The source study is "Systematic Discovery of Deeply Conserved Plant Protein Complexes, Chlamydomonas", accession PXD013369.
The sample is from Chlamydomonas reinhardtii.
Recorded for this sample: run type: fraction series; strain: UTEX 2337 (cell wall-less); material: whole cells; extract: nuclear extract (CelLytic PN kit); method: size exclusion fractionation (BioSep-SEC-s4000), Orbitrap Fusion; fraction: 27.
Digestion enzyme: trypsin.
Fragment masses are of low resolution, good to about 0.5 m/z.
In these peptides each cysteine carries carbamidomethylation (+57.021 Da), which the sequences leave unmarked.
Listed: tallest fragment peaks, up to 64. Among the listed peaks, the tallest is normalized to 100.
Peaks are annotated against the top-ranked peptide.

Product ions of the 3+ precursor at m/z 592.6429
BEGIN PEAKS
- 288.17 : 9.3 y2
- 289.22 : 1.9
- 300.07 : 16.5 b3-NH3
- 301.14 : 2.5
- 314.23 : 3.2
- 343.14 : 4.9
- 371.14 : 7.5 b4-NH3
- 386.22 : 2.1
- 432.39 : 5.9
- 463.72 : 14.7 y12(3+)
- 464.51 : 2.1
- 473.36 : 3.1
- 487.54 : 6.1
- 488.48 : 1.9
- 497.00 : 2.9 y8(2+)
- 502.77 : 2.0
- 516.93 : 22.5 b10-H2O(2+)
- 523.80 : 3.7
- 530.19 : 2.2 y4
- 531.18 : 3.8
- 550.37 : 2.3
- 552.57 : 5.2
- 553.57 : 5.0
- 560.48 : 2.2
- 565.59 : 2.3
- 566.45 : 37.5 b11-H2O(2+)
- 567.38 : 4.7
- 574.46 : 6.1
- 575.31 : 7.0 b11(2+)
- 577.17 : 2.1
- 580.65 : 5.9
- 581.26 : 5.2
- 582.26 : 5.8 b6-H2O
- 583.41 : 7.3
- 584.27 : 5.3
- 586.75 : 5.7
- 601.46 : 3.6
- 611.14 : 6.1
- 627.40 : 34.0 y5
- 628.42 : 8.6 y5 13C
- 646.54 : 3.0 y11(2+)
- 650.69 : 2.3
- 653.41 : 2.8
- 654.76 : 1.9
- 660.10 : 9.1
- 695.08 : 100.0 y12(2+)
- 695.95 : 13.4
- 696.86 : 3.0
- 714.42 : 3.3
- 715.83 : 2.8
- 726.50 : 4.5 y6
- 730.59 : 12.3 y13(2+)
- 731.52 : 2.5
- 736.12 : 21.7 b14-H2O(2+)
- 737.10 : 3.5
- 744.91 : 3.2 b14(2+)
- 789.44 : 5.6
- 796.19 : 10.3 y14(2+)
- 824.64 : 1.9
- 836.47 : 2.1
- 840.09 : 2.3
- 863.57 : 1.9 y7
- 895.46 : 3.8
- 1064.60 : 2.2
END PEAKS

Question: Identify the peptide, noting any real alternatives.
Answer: QGMAPDALEHVPLELR
Confidence: confident